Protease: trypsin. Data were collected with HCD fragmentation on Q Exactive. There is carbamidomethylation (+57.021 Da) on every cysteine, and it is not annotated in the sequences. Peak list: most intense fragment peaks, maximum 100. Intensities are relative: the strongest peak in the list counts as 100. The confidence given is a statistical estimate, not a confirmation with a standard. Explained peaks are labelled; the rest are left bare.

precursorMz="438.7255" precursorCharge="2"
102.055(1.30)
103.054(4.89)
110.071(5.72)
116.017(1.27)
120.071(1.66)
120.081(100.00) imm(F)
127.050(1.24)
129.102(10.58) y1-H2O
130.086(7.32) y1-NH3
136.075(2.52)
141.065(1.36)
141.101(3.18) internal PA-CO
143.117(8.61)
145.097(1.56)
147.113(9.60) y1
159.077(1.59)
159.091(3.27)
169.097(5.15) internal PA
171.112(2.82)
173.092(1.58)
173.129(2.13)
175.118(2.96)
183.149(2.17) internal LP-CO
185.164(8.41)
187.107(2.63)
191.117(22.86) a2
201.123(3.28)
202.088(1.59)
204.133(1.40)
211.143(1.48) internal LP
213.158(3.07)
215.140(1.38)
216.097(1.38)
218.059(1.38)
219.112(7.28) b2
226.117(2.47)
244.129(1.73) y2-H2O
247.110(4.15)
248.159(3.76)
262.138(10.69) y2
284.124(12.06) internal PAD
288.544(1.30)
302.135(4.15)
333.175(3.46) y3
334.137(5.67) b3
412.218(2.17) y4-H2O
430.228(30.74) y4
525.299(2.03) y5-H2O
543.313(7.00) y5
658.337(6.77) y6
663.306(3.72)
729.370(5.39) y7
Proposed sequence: FADLPADK
Estimated probability: 99%
Mods: none; Chemical formula: C40H61N9O13; Mass error: -2.8 ppm; Intensity explained: 74%; Bonds covered: 7 of 7; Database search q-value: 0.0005; Order not shown by the fragments: none